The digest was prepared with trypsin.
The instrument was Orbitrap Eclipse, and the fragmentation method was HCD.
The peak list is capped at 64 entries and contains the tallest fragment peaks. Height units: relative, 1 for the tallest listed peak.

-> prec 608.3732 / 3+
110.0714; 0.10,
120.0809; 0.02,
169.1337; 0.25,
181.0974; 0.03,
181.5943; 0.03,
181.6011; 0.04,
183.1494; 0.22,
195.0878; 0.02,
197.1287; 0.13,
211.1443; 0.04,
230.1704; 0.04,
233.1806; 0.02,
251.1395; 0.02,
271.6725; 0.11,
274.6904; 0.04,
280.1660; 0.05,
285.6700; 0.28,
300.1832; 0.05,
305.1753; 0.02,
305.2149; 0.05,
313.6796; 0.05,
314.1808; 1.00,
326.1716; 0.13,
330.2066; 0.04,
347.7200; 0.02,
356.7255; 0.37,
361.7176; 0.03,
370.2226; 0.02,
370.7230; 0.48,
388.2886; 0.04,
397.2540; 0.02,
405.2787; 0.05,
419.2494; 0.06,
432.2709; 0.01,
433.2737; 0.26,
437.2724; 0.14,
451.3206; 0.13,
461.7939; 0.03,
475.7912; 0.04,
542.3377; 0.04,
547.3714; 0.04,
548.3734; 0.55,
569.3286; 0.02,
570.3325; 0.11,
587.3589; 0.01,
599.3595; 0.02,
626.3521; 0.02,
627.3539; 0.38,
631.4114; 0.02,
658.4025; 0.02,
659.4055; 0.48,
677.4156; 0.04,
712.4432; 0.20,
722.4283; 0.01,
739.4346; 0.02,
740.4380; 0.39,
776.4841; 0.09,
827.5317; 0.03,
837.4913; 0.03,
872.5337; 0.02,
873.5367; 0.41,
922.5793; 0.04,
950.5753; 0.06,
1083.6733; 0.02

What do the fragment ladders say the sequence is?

The precursor at m/z 608.3732 with charge 3+ has a neutral mass of 1822.098 Da.

Start at 19.018 (water plus a proton) and follow the y series from the C-terminus:
y1 451.3206: +432.3028 = K(+304.21)
y2 548.3734: +97.0528 = P
y3 677.4156: +129.0422 = possibly E
y4 776.4841: +99.0685 = V
y5 873.5367: +97.0526 = P
y7 1083.6733: +210.1366 = maybe L/I + P; order not shown
Step from the last y ion to MH+: 739.43 = a gap that this step does not resolve

b series read N-terminus first; origin at a proton (1.007):
b1 433.2737: +432.2664 = Q with the terminal +304.21
b2 570.3325: +137.0588 = H
b3 627.3539: +57.0214 = G
b4 740.4380: +113.0841 = L/I
b5 837.4913: +97.0533 = P
b6 950.5753: +113.0840 = L/I

These singly charged ions give only part of the sequence: [TMTpro]-QHGLPLPV{129.0422}PK[TMTpro]. Leu and Ile weigh the same, so both are written L.

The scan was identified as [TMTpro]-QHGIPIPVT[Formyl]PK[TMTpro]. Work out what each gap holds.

129.0422 Da is T[Formyl], whose residues add up to 129.043.
Calculated mass 1822.096 Da; observed 1822.098 Da.

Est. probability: 0.90
Fragment assignments: 451.32 [y1]; 548.37 [y2]; 274.69 [y2(2+)]; 677.42 [y3]; 776.48 [y4]; 873.54 [y5]; 437.27 [y5(2+)]; 1083.67 [y7]; 542.34 [y7(2+)]; 433.27 [b1]; 570.33 [b2]; 285.67 [b2(2+)]; 627.35 [b3]; 314.18 [b3(2+)]; 740.44 [b4]; 370.72 [b4(2+)]; 837.49 [b5]; 419.25 [b5(2+)]; 950.58 [b6]; 475.79 [b6(2+)]; 659.41 [y3-H2O]; 330.21 [y3-H2O(2+)]; 305.18 [b3-H2O(2+)]; 722.43 [b4-H2O]; 361.72 [b4-H2O(2+)]; 405.28 [a1]; 599.36 [a3]; 712.44 [a4]; 922.58 [a6]; 169.13 [PV-CO internal]; 183.15 [IP-CO internal]; 195.09 [HG internal]; 197.13 [PV internal]; 211.14 [IP internal]; 326.17 [PVT[Formyl] internal]; 110.07 [Imm-H]; 305.21 [whole tag]